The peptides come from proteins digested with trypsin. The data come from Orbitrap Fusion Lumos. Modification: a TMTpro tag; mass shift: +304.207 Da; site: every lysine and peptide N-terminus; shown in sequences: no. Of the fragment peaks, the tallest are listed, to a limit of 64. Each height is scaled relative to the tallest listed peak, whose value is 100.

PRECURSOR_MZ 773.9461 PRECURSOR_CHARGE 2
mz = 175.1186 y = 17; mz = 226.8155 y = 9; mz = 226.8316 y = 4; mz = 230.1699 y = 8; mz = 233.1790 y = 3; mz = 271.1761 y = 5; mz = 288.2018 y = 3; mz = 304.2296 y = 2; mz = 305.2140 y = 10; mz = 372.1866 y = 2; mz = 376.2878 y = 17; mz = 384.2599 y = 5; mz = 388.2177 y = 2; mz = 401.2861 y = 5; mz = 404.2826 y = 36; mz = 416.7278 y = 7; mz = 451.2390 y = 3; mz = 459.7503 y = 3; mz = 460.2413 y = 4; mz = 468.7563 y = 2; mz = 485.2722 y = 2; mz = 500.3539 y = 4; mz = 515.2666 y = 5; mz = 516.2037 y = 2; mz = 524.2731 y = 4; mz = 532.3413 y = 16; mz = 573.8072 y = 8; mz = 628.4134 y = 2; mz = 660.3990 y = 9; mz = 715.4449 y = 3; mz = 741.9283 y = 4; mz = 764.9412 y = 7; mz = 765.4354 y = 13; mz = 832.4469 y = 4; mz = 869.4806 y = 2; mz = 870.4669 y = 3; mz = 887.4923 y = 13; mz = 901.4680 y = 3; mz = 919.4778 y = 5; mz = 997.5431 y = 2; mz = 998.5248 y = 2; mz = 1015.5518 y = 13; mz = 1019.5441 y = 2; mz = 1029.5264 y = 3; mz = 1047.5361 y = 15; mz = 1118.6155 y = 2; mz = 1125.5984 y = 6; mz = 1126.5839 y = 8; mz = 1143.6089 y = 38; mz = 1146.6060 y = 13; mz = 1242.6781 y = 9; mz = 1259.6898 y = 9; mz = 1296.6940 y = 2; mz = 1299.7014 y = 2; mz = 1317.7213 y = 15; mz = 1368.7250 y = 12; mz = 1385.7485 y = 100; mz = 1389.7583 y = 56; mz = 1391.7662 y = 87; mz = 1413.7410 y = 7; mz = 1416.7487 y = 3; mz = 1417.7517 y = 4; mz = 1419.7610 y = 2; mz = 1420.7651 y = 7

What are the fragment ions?
y1 175.1186; y2-NH3 271.1761; y2 288.2018; intact tag 305.2140; internal-GSQV 372.1866; a1 376.2878; y3-NH3 384.2599; y3 401.2861; b1 404.2826; y4 500.3539; b2 532.3413; y5 628.4134; b3 660.3990; y6 715.4449; precursor-H2O(2+) 764.9412; precursor-NH3(2+) 765.4354; b5 832.4469; y8-H2O 869.4806; y8-NH3 870.4669; y8 887.4923; b6-H2O 901.4680; b6 919.4778; y9-H2O 997.5431; y9-NH3 998.5248; y9 1015.5518; a7 1019.5441; b7-H2O 1029.5264; b7 1047.5361; a8 1118.6155; y10-H2O 1125.5984; y10-NH3 1126.5839; y10 1143.6089; b8 1146.6060; b9 1259.6898

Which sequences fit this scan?
VQQDGSQVLLR
Confidence: confident, 99%

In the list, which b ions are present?
b1, b2, b3, b5, b6, b7, b8 and b9.

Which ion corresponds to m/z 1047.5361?
m/z 1047.5361 = b7; the first 7 residues (VQQDGSQ), charge 1+.